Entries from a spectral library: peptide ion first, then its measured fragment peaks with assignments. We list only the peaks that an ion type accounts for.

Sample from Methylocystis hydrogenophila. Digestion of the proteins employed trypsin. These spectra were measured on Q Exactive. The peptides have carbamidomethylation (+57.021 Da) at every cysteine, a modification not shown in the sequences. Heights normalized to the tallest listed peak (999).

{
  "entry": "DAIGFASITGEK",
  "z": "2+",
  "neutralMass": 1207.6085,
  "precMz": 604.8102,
  "peaks": [[84.045,34,"Imm-E-H2O"],[84.081,37,"Imm-K-NH3"],[86.097,999,"Imm-L/I"],[88.040,24,"a1"],[102.055,38,"Imm-E"],[120.081,168,"Imm-F"],[129.102,70,"y1-H2O"],[130.086,26,"y1-NH3"],[143.118,25,"int IG-CO"],[147.113,64,"y1"],[157.134,29,"int AI-CO"],[159.077,180,"a2"],[171.113,51,"int IG"],[185.129,25,"int AI"],[187.071,254,"b2"],[187.144,34,"int IT-CO"],[197.128,71,"int IT-H2O"],[201.124,60,"int SI"],[205.098,21,"int GF"],[215.139,204,"int IT"],[272.160,42,"a3"],[300.156,72,"b3"],[333.178,65,"y3"],[357.177,54,"b4"],[363.166,24,"int GFAS"],[434.225,143,"y4"],[547.309,45,"y5"],[634.341,154,"y6"],[705.378,240,"y7"],[852.446,153,"y8"],[891.450,20,"y9-H2O"],[909.467,725,"y9"],[1022.552,57,"y10"]]
}
Posterior probability: 99%

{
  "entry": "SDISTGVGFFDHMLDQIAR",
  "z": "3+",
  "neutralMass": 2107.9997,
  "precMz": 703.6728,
  "peaks": [[173.129,125,"int IS-CO"],[175.072,182,"a2"],[175.119,274,"y1"],[185.129,51,"int IA"],[201.124,274,"int IS"],[203.067,327,"b2"],[214.119,46,"int GVG"],[228.098,124,"int STG-H2O"],[229.119,57,"int DI"],[246.108,57,"int STG"],[246.157,62,"y2"],[288.156,38,"a3"],[298.140,45,"b3-H2O"],[315.166,34,"int TGVG"],[316.151,184,"b3"],[345.180,40,"int STGV"],[385.170,113,"b4-H2O"],[403.184,116,"b4"],[487.301,423,"y4"],[492.256,70,"y8²⁺"],[549.770,134,"y9²⁺"],[602.331,225,"y5"],[623.305,182,"y10²⁺"],[696.841,74,"y11²⁺"],[715.410,301,"y6"],[725.350,788,"y12²⁺"],[774.883,198,"y13²⁺"],[803.395,517,"y14²⁺"],[828.444,51,"y7-H2O"],[845.411,58,"y15-NH3²⁺"],[846.449,359,"y7"],[853.921,627,"y15²⁺"],[888.433,137,"y16-H2O²⁺"],[897.436,999,"y16²⁺"],[953.983,174,"y17²⁺"],[983.511,381,"y8"],[1098.532,307,"y9"],[1245.605,377,"y10"],[1392.685,54,"y11"],[1449.710,218,"y12"]]
}
Posterior probability: 99%

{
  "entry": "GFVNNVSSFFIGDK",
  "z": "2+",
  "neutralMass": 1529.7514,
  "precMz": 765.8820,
  "peaks": [[120.081,291,"Imm-F"],[129.102,69,"y1-H2O"],[130.086,43,"y1-NH3"],[147.113,93,"y1"],[177.102,452,"a2"],[186.124,42,"int VN-CO"],[205.097,457,"b2"],[214.119,148,"int VN"],[229.093,122,"int NN"],[262.140,55,"y2"],[304.130,31,"int SSF-H2O"],[304.165,131,"b3"],[319.162,436,"y3"],[322.140,51,"int SSF"],[328.161,152,"int VNN"],[418.208,38,"b4"],[427.229,30,"int VNNV"],[432.246,245,"y4"],[469.207,83,"int SSFF"],[515.225,162,"b5-NH3"],[532.252,51,"b5"],[579.314,194,"y5"],[631.322,52,"b6"],[726.383,113,"y6"],[795.403,29,"y7-H2O"],[813.413,200,"y7"],[900.446,999,"y8"],[999.514,275,"y9"],[1096.539,30,"y10-NH3"],[1113.558,210,"y10"],[1210.575,88,"y11-NH3"],[1227.600,316,"y11"],[1326.675,51,"y12"]]
}
Posterior probability: 99%